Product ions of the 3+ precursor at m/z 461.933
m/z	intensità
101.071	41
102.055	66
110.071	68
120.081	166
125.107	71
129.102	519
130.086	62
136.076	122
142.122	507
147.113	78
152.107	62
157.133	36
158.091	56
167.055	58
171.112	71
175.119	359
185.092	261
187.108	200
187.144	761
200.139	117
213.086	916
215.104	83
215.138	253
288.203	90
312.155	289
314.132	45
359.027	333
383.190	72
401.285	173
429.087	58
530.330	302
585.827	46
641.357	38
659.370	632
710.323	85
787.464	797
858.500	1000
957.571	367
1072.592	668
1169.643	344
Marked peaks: {"102.055": "immonium E", "158.091": "y(1)-NH3", "171.112": "VA internal", "175.119": "y(1)", "185.092": "PD-CO internal", "187.108": "DV-CO internal", "187.144": "a(2)", "200.139": "AK internal", "213.086": "PD internal", "215.104": "DV internal", "215.138": "b(2)", "288.203": "y(2)", "312.155": "PDV internal", "314.132": "TPD internal", "383.190": "PDVA internal", "401.285": "y(3)", "530.330": "y(4)", "641.357": "y(5)-H2O", "659.370": "y(5)", "787.464": "y(6)", "858.500": "y(7)", "957.571": "y(8)", "1072.592": "y(9)", "1169.643": "y(10)"}
Best hit: ITPDVAKEEILR
Confidence: 0.99
Not ruled out: none found
Molecular formula: C61H106N16O20 | Theoretical neutral mass: 1382.7769 Da | Explained intensity: 78% | Bonds covered: 10 of 11 | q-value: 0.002 | Measured neutral mass: 1382.777 Da

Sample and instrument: The digesting enzyme was trypsin. The mass spectrometer used for acquisition was Q Exactive.